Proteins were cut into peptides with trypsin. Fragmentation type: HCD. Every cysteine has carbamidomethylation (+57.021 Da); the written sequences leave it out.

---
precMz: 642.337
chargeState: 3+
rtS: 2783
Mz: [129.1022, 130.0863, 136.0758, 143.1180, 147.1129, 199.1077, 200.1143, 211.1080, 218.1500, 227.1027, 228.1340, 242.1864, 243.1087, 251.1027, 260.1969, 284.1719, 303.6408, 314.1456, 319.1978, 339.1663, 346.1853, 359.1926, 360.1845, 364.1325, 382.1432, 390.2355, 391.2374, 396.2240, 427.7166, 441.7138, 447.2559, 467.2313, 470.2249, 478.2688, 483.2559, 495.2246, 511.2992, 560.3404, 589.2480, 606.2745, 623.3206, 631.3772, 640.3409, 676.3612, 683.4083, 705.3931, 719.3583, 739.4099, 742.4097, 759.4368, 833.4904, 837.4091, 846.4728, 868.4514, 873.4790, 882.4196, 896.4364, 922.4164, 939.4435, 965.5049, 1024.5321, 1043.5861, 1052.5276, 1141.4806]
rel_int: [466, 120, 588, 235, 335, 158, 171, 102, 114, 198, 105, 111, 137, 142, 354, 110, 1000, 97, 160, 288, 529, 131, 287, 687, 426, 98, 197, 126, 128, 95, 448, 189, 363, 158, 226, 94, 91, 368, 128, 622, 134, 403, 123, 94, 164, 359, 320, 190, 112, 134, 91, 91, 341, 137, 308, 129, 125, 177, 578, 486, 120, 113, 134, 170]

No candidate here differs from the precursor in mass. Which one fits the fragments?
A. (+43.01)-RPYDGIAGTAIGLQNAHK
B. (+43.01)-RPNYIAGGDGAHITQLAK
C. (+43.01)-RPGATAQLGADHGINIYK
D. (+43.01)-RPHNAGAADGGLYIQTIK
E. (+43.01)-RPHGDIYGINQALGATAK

E. b and y ions matched: 3 for A, 5 for B, 2 for C, 3 for D and 20 for E.

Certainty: 99%
Peak identities: 147.1129 -> y1; 218.1500 -> y2; 319.1978 -> y3; 390.2355 -> y4; 447.2559 -> y5; 560.3404 -> y6; 631.3772 -> y7; 759.4368 -> y8; 873.4790 -> y9; 1043.5861 -> y11; 200.1143 -> b1; 606.2745 -> b5; 303.6408 -> b5++; 719.3583 -> b6; 360.1845 -> b6++; 882.4196 -> b7; 441.7138 -> b7++; 939.4435 -> b8; 470.2249 -> b8++; 1052.5276 -> b9; 129.1022 -> y1-H2O; 130.0863 -> y1-NH3; 742.4097 -> y8-NH3; 589.2480 -> b5-NH3; 922.4164 -> b8-NH3; 1024.5321 -> a9; 228.1340 -> internal IN; 243.1087 -> internal NQ; 314.1456 -> internal NQA; 136.0758 -> Y immonium